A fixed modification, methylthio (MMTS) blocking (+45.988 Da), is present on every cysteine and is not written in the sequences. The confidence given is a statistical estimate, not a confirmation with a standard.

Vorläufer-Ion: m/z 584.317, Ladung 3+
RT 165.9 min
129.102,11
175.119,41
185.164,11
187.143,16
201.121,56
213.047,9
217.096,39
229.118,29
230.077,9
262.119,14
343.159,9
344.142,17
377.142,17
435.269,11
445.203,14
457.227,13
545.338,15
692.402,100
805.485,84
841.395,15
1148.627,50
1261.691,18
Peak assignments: y1 +R (175.119) | y4 +EIK (545.338) | y5 +F (692.402) | y6 +L (805.485) | y9 +DDI (1148.627) | y10 +L (1261.691) | b2 +FN (262.119) | b3 +D (377.142) | int DL-CO (201.121) | int DL (229.118) | int ND (230.077) | int NDL (343.159) | int LDD (344.142) | int DLLD (457.227)
Leading candidate: FNDLLDDILFEIKR (confidence 99%)
Elemental formula: C81H127N19O24 | Bonds covered: 8 of 13 | Order not shown by the fragments: F1-N2, D6-I8, E11-K13

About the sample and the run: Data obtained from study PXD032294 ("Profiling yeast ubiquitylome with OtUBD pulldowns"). Derived from Saccharomyces cerevisiae. Sample conditions: material: whole cell lysate, affinity pulldown eluate; medium: YPD; time: mid-exponential phase. Proteins were digested with trypsin. The mass spectrometer used for acquisition was Q Exactive.